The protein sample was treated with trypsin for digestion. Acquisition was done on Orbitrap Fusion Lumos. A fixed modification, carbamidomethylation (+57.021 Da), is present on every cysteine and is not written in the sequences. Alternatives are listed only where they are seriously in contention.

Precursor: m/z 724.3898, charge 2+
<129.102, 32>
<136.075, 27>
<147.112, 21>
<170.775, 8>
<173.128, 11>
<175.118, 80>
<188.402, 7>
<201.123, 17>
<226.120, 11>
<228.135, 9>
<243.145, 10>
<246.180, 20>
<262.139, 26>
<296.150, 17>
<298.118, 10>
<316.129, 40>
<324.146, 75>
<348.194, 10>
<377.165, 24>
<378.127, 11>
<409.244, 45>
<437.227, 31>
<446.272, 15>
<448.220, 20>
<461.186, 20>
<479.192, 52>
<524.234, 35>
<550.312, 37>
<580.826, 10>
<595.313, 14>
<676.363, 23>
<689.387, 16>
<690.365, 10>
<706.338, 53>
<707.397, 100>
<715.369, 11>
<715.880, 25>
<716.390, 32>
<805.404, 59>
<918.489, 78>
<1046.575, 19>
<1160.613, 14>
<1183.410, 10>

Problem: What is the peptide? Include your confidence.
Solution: SSLNKLETEGTLR, almost certain, 99%

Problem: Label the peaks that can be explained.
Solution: [(175.118, "y1"), (446.272, "y4"), (676.363, "y6"), (715.880, "parent-NH3^2+"), (805.404, "y7"), (918.489, "y8"), (1046.575, "y9"), (1160.613, "y10")]

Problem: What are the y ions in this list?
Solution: y1, y4, y6, y7, y8, y9 and y10.

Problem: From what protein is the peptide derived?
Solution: Bridge-like lipid transfer protein family member 1 (BLTP1, Q2LD37), residues 2049 to 2061.

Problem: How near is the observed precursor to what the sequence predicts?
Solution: Expected m/z 724.3912; deviation -1.9 ppm.

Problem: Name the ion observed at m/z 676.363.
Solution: Peak m/z 676.363 -> y6: the last 6 residues (TEGTLR), charge 1+.